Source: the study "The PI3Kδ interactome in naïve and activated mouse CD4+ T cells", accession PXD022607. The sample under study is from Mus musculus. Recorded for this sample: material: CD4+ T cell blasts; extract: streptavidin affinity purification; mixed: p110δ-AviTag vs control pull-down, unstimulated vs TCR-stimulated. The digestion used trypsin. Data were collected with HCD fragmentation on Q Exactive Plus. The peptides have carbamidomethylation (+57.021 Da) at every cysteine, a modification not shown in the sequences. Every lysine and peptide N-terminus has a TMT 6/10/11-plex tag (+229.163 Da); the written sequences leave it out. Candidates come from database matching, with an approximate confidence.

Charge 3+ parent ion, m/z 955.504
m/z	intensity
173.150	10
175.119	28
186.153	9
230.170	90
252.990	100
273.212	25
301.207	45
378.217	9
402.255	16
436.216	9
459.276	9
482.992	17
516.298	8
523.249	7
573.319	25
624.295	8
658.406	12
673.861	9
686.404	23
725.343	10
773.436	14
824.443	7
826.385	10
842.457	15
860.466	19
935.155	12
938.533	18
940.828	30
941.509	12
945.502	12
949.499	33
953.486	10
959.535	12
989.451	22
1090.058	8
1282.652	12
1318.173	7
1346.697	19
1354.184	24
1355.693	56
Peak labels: 175.119 -> y1, 436.216 -> y4, 523.249 -> y5, 624.295 -> y6, 725.343 -> y7, 826.385 -> y8, 989.451 -> y9, 673.861 -> y10(2+), 824.443 -> y13(2+), 953.486 -> y17(2+), 1090.058 -> y20(2+), 1282.652 -> y25(2+), 301.207 -> b1, 402.255 -> b2, 459.276 -> b3, 516.298 -> b4, 573.319 -> b5, 686.404 -> b6, 773.436 -> b7, 860.466 -> b8, 959.535 -> b9, 938.533 -> b17(2+), 842.457 -> b8-H2O, 273.212 -> a1, 658.406 -> a6, 949.499 -> p-H2O(3+), 230.170 -> whole tag
Plausible peptides: {"ATGGGLSSVGGGSSTIKYTTTSSSSR": 0.99}
Modifications: only the fixed ones
Molecular formula: C113[13C]8H204N32[15N]2O45
Share of listed intensity explained: 61%
Protein: Keratin, type II cytoskeletal 6B (KRT6B, P04259)
Measured neutral mass: 2863.490 Da